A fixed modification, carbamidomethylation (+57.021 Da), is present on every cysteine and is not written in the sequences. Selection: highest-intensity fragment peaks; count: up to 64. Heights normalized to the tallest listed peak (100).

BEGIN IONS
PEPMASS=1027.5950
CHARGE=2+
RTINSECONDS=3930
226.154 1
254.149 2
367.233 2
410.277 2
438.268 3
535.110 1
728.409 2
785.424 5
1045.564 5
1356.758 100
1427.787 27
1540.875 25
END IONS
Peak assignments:
y8 728.409
y9 785.424
y11 1045.564
y14 1356.758
y15 1427.787
y16 1540.875
internal-PGV 254.149
internal-PGVL 367.233
internal-PGVLA 438.268
Candidates, best first:
* LFPGVLAPTLFLGPLAASGGR (90%)
Mods: none
Mass error: +1.5 ppm
Share of listed intensity explained: 98%
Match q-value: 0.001
From protein: Uncharacterized protein (PPAR00522_LOCUS15857, A0A7S0V787)
Residues: 165-185
Observed mass: 2053.175 Da

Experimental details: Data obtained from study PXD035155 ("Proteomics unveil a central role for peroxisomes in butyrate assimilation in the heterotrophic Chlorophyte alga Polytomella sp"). The sample analysed here came from Polytomella sp. SAG 198.80. Recorded for this sample: strain: SAG 198.80; material: cells; medium: HBP medium with butyrate (1 gC/L); time: exponential growth phase. Protein cleavage by trypsin. Spectra from Q Exactive HF.